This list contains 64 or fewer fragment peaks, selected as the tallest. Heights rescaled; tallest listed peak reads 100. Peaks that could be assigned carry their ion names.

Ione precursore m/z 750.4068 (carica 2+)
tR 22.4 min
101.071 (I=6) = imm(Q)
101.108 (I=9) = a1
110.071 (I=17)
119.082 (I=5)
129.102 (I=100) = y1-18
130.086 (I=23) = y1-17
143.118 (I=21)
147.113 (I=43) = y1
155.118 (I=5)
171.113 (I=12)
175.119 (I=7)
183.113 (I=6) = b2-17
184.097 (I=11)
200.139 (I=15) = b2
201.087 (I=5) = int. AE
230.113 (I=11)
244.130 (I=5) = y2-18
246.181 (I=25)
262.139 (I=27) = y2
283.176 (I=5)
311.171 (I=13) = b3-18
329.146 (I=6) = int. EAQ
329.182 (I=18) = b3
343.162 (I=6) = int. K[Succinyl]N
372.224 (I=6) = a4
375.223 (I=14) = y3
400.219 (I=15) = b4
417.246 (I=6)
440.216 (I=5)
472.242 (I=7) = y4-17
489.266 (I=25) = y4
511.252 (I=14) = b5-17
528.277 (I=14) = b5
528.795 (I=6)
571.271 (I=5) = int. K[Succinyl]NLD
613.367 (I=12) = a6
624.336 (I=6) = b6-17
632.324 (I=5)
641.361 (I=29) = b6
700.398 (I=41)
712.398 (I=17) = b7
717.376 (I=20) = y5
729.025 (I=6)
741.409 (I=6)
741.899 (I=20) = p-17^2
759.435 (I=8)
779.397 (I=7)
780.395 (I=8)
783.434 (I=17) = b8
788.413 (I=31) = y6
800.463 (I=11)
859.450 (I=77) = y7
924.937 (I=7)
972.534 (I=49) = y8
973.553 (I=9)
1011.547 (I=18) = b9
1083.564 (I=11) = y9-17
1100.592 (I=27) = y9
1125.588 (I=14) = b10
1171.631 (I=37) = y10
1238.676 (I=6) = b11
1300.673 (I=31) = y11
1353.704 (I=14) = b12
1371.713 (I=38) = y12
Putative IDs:
#1 KAEAQIAAK[Succinyl]NLDK: 90%
Formula: C64H110N18O23
Cleavages seen: 12 of 12
Stretches of unproven order: none

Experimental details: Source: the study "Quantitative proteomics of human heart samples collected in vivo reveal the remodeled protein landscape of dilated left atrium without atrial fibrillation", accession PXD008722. Sample origin: Homo sapiens. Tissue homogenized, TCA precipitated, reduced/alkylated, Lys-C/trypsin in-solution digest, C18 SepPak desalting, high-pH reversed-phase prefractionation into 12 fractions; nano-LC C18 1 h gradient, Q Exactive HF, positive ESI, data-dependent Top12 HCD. The sample: material: right atrium biopsy; clinical group: mitral valve regurgitation; fraction: 1. Proteolysis: trypsin. Acquired with HCD fragmentation.